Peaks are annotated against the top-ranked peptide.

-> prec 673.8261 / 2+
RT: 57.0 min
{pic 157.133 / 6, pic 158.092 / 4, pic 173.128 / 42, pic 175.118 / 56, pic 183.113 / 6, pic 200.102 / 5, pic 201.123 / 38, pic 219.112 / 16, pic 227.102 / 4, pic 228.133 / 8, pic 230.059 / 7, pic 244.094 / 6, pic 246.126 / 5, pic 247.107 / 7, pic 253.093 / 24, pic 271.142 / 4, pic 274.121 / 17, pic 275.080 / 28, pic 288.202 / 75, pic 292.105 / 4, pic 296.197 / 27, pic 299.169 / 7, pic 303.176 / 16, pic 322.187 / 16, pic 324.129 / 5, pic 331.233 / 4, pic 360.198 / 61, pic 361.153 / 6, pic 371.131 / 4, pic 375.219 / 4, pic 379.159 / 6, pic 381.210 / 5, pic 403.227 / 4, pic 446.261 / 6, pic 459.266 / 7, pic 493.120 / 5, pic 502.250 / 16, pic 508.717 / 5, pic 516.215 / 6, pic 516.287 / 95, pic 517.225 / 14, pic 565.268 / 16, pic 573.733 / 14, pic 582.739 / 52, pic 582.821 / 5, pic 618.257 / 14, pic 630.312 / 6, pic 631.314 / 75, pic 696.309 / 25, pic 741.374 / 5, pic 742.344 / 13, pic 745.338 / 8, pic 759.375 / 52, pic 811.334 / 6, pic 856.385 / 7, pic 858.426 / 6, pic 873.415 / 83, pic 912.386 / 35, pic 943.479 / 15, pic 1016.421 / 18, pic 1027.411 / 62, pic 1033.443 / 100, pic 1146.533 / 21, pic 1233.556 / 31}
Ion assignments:
m/z 175.118: y1
m/z 303.176: y3
m/z 360.198: y4
m/z 459.266: y5
m/z 516.287: y6
m/z 631.314: y7
m/z 759.375: y8
m/z 873.415: y9
m/z 1033.443: y10
m/z 517.225: y10(2+)
m/z 1146.533: y11
m/z 1233.556: y12
m/z 201.123: b2
m/z 158.092: y1-NH3
m/z 742.344: y8-NH3
m/z 856.385: y9-NH3
m/z 1016.421: y10-NH3
m/z 508.717: y10-NH3(2+)
m/z 183.113: b2-H2O
m/z 296.197: b3-H2O
m/z 173.128: a2
m/z 244.094: internal QD
m/z 246.126: internal IC(+57.02)-CO
m/z 271.142: internal GVGG
m/z 274.121: internal IC(+57.02)
m/z 275.080: internal C(+57.02)N
m/z 361.153: internal SIC(+57.02)
Top candidate: ISIC(+57.02)NQDGVGGAR, probability 0.99
Modifications: carbamidomethylation on C4; Elemental formula: C53H91N19O20S; Mass error: -2.4 ppm; Species: Ruegeria pomeroyi; Measured neutral mass: 1345.638 Da; Residues the ladder does not order: G11-A12

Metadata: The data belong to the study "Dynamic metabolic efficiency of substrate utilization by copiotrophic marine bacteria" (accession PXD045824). Organisms in this study: Alteromonas macleodii and Ruegeria pomeroyi DSS-3. The sample: strain: DSS-3; material: cells; medium: acetate. Cleaved with trypsin. Measurements were performed with Orbitrap Fusion as the instrument.